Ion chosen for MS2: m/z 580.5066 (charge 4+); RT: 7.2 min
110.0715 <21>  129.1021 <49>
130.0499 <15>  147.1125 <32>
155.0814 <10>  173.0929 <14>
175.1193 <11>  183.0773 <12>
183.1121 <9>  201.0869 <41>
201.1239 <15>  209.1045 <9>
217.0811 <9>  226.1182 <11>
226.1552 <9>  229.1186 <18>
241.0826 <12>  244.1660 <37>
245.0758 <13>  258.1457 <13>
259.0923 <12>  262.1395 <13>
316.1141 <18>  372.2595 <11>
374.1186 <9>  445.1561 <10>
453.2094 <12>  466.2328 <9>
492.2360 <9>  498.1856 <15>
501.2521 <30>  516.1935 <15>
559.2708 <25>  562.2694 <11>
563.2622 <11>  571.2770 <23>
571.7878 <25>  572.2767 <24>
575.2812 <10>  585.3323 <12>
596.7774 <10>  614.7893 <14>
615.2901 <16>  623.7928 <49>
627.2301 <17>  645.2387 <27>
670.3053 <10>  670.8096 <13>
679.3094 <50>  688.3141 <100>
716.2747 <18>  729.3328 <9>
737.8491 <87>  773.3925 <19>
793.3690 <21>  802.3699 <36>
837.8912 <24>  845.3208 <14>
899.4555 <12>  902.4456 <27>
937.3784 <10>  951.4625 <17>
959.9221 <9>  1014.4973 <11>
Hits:
- EAAEDEAEVEEEEEDKDKPK - confident
Formula: C94H147N23O45
Theoretical neutral mass: 2317.9921 Da
Precursor mass error: +2.2 ppm
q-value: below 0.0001
Measured neutral mass: 2317.997 Da
Order taken from the database: E1-A2, A3-E4, E12-D17
Peak annotations: y11++ 688.3141, y12++ 737.8491, y11-H2O++ 679.3094, y1-H2O 129.1021, y10++ 623.7928, b2 201.0869, y2 244.1660, y13++ 802.3699, y1 147.1125, b6 645.2387, y9++ 559.2708, y14++ 837.8912, y13-H2O++ 793.3690, internal EV 229.1186, b7 716.2747, internal AED 316.1141, b6-H2O 627.2301, y10-H2O++ 13C 615.2901, internal EV-CO 201.1239, b5 516.1935, b5-H2O 498.1856, y10-H2O++ 614.7893, a2 173.0929, b8 845.3208, internal ED 245.0758, b2-H2O 183.0773, internal EE 259.0923, internal EE-H2O 241.0826, y3 372.2595, internal AEDE 445.1561, y12+++ 492.2360, y2-H2O 226.1552, y12-NH3++ 729.3328, y16++ 959.9221, internal ED-CO 217.0811, internal EDE 374.1186

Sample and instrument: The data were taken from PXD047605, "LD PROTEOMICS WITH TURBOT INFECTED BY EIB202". The analysed material came from Scophthalmus maximus. Sample details: material: liver lipid droplets; time: 48 hours post-injection; treatment: PBS injection (control). Protease for the digest: trypsin. Setup: Q Exactive HF, HCD.